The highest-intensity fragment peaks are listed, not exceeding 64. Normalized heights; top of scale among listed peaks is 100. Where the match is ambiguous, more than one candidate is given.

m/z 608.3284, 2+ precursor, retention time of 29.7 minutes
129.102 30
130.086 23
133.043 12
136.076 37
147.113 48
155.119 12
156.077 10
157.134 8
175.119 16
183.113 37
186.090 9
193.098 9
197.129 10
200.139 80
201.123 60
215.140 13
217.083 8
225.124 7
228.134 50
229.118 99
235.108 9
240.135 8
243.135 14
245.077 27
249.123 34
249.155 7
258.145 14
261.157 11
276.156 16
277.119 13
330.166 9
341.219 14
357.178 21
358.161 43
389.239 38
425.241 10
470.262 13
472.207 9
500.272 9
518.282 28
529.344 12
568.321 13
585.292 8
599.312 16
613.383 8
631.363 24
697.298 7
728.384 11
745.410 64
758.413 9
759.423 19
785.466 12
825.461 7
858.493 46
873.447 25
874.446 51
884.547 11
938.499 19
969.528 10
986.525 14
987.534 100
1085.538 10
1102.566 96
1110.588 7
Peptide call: IDELNLELEK, firm
Modified residues: none
Elemental formula: C53H90N12O20
Neutral mass: 1214.642 Da
Peak annotations:
987.53 → y8
229.12 → b2
1102.57 → y9
745.41 → y6
201.12 → a2
147.11 → y1
858.49 → y7
358.16 → b3
389.24 → y3
129.10 → y1-H2O
518.28 → y4
245.08 → int. DE
631.36 → y5
130.09 → y1-NH3
357.18 → int. ELN
276.16 → y2
258.15 → y2-H2O
243.14 → int. EL
215.14 → int. EL-CO
470.26 → int. ELNL
728.38 → y6-NH3
969.53 → y8-H2O
1085.54 → y9-NH3
500.27 → y4-H2O
472.21 → int. DELN
330.17 → a3
217.08 → int. DE-CO
585.29 → b5
225.12 → int. EL-H2O
Another precursor seems to contribute: NLIDNDILQR [z=2] - y1 175.12, b2 228.13, b3 341.22, y4 529.34, y6 758.41, y7 873.45, y8 986.53

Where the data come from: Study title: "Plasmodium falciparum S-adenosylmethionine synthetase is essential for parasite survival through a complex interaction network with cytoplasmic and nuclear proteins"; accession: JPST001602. The digesting enzyme was trypsin. Peptides were fragmented with HCD.